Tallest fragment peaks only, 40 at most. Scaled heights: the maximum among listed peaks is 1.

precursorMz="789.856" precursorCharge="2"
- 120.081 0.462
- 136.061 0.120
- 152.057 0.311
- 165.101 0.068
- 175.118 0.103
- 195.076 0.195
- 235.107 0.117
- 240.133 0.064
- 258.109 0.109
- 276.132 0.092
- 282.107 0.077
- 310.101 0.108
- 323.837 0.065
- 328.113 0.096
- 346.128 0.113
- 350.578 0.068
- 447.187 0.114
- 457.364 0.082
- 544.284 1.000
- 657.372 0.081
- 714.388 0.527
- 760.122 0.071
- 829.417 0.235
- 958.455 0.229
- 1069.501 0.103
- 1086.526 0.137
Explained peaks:
175.118: y1
544.284: y5
657.372: y6
714.388: y7
829.417: y8
958.455: y9
1086.526: y10
346.128: b3
1069.501: y10-17
328.113: b3-18
258.109: internal QE
276.132: internal FQ
120.081: imm. F
Sequences that fit:
#1 ETDFQEDGLPGQSR, near certain, 99%
Mods: none | Theoretical neutral mass: 1577.6958 Da | Explained intensity: 69% | Cleavages seen: 8 of 13 | Protein match: NIMA-interacting protein TinC (AFUA_7G02570, Q4WAU9) | Location: 647-660 | Measured neutral mass: 1577.697 Da | Order not fixed by the main ion series: E1-D3, P10-S13

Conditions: Proteins were proteolysed with trypsin. The instrument was Q Exactive.